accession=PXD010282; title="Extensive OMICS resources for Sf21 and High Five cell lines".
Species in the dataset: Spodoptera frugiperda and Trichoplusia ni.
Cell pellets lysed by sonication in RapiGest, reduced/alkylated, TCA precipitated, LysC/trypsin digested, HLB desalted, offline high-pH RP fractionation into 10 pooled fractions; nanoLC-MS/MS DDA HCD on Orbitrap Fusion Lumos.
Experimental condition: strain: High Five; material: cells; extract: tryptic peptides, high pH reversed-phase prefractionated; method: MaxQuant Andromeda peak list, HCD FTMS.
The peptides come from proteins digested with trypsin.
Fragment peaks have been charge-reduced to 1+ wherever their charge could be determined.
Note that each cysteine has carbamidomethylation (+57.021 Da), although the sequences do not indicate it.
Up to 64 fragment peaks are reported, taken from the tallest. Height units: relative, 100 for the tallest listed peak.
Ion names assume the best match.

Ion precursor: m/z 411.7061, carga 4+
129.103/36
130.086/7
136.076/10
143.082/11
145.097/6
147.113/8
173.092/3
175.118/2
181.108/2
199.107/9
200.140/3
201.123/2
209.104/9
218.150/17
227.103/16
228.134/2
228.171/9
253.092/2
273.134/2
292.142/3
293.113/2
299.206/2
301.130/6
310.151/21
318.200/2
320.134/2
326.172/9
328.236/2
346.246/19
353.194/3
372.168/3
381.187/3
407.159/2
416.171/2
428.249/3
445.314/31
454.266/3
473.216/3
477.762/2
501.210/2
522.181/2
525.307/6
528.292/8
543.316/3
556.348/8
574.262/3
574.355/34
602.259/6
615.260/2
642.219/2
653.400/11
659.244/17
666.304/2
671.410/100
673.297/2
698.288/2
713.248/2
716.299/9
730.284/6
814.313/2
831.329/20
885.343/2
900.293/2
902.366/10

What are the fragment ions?
147.11 y1
218.15 y2
346.25 y3
445.31 y4
574.36 y5
671.41 y6
143.08 b2
129.10 y1-18
130.09 y1-17
200.14 y2-18
201.12 y2-17
328.24 y3-18
556.35 y5-18
653.40 y6-18
145.10 internal AT-28
173.09 internal AT
181.11 internal AH-28
199.11 internal PE-28
209.10 internal AH
227.10 internal PE
228.17 internal VK
273.13 internal HY-28
292.14 internal TAH-18
293.11 internal YE
299.21 internal VKA
301.13 internal HY
310.15 internal TAH
326.17 internal PEV
372.17 internal AHY
381.19 internal ATAH
407.16 internal YEN
428.25 internal EVKA
454.27 internal PEVK
473.22 internal TAHY
501.21 internal AHYE
522.18 internal YEND
525.31 internal PEVKA
136.08 immonium Y

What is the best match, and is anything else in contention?
AATAHYENDPEVKAK (prob. 99%)